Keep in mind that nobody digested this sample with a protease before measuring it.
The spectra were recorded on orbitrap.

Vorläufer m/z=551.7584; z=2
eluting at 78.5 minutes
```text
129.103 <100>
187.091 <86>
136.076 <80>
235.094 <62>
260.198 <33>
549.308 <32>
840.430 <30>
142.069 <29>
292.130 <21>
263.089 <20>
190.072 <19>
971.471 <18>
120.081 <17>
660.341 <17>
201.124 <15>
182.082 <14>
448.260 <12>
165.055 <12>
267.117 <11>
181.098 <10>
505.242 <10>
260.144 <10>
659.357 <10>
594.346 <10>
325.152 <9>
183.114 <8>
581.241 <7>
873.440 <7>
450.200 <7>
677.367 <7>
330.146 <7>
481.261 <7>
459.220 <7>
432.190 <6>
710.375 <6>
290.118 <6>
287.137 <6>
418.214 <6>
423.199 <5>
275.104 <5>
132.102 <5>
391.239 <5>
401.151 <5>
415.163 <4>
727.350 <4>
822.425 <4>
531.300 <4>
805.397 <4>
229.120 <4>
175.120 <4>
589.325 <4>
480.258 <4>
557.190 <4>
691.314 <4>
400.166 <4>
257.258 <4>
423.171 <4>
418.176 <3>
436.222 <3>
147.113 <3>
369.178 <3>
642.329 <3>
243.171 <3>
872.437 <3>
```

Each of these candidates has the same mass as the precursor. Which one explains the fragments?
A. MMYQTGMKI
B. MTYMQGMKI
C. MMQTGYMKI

A fits best.

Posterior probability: 0.99
Ion assignments:
132.102	y1+ +I
260.198	y2+ +K
391.239	y3+ +M
448.260	y4+ +G
549.308	y5+ +T
677.367	y6+ +Q
840.430	y7+ +Y
971.471	y8+ +M
263.089	b2+ +MM
243.171	y2-NH3+
531.300	y5-H2O+
659.357	y6-H2O+
660.341	y6-NH3+
822.425	y7-H2O+
235.094	a2+
287.137	internal QTG
290.118	internal TGM
418.176	internal QTGM
418.214	internal TGMK
423.171	internal MYQ
450.200	internal YQTG
136.076	immonium Y